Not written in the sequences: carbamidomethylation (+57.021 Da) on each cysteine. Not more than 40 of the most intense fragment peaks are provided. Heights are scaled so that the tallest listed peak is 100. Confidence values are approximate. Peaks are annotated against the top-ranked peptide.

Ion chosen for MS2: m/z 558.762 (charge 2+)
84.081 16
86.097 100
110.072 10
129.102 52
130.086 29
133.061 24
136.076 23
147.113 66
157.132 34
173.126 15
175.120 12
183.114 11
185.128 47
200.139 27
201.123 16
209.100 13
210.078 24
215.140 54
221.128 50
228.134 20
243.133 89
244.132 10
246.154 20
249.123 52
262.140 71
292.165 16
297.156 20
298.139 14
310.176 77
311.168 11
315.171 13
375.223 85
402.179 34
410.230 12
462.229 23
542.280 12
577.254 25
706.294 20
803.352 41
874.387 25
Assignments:
imm. L/I	86.097
b2	243.133
a2	215.140
y7	803.352
y7++	402.179
y5	577.254
y8	874.387
y4	462.229
y2	246.154
y6	706.294
internal-EAP	298.139
y1	175.120
Likeliest peptide: IEAPEDSEAR
ID confidence: 99%
Lower-ranked matches: none close
Mods: none; Molecular formula: C45H73N13O20; Monoisotopic mass: 1115.5095 Da; Backbone bonds with an ion: 7 of 9; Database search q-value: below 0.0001; Measured neutral mass: 1115.509 Da

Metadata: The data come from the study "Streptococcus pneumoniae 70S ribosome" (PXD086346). Organism of origin: Streptococcus pneumoniae TIGR4. Experimental condition: strain: TIGR4; material: purified 70S ribosome; genotype: wild type; extract: in-gel trypsin digest, three gel slices. Protein cleavage by trypsin. For these measurements the instrument was Q Exactive HF.